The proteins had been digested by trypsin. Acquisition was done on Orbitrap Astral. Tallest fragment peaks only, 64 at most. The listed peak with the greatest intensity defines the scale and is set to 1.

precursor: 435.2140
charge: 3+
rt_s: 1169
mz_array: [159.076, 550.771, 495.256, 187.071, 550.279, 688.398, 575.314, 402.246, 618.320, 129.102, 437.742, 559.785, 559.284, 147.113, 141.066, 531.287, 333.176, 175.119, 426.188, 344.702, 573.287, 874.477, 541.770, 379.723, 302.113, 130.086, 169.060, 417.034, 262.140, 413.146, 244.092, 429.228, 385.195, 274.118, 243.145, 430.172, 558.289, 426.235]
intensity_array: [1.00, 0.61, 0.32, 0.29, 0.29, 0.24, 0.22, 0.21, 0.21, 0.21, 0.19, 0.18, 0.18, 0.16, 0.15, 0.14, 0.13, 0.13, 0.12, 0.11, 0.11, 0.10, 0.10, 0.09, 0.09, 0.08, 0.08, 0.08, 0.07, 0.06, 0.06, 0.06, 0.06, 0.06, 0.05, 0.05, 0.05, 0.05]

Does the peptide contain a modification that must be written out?
None.

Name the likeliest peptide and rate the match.
- DAQDWLNKADK - 99%

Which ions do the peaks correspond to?
a2 = 159.076; y9-NH3++ = 550.771; y8++ = 495.256; b2 = 187.071; y9-H2O++ = 550.279; y6 = 688.398; y5 = 575.314; y1-H2O = 129.102; y7++ = 437.742; y9++ isotope = 559.785; y9++ = 559.284; y1 = 147.113; y3 = 333.176; y6++ = 344.702; y7 = 874.477; internal DW = 302.113; y1-NH3 = 130.086; b2-H2O = 169.060; y2 = 262.140; internal QD = 244.092; y7-NH3++ = 429.228; internal DW-CO = 274.118; internal NK = 243.145; internal QDW = 430.172; y5-NH3 = 558.289

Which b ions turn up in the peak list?
b2.

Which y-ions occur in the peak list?
y1, y2, y3, y5, y6, y7, y8 and y9.